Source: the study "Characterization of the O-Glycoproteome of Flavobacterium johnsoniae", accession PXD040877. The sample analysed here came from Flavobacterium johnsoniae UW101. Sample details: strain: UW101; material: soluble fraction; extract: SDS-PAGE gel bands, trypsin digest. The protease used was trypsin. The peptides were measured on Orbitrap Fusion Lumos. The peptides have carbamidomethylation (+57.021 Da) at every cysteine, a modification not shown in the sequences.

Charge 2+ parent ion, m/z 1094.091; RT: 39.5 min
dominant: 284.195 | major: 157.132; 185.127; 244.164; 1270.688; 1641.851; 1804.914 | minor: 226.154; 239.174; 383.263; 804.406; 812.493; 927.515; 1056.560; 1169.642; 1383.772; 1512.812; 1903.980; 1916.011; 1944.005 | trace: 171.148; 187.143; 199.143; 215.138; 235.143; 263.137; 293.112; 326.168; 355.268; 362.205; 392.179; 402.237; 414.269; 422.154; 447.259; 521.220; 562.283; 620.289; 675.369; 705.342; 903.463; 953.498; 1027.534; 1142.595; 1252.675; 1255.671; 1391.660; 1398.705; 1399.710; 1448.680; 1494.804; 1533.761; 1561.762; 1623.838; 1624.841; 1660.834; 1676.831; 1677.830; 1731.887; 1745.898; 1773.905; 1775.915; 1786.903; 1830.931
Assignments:
244.16,y2+ +PK
414.27,y4+ +GL
812.49,y7+ +RLE
927.52,y8+ +D
1056.56,y9+ +E
1169.64,y10+ +I
1270.69,y11+ +T
1383.77,y12+ +I
1512.81,y13+ +E
1641.85,y14+ +E
1804.91,y15+ +Y
1903.98,y16+ +V
185.13,b2+ +AI
284.20,b3+ +V
383.26,b4+ +V
675.37,b6+ +YE
804.41,b7+ +E
1773.91,b15+
1830.93,b16+ +G
1944.01,b17+ +L
226.15,y2-H2O+
1252.68,y11-H2O+
1494.80,y13-H2O+
1623.84,y14-H2O+
1624.84,y14-NH3+
1786.90,y15-H2O+
157.13,a2+
355.27,a4+
1916.01,a17+
171.15,internal VV-CO
187.14,internal IT-CO
199.14,internal VV
215.14,internal IT
235.14,internal VY-CO
263.14,internal VY
293.11,internal YE
362.21,internal VVY
392.18,internal VYE
422.15,internal YEE
521.22,internal VYEE
First choice: AIVVYEEITIEDRLEGLPK
Estimated probability: 0.99
PTMs: none; Elemental formula: C99H163N23O32; Calculated monoisotopic mass: 2186.1835 Da; Intensity explained: 85%; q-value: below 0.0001; Observed mass: 2186.167 Da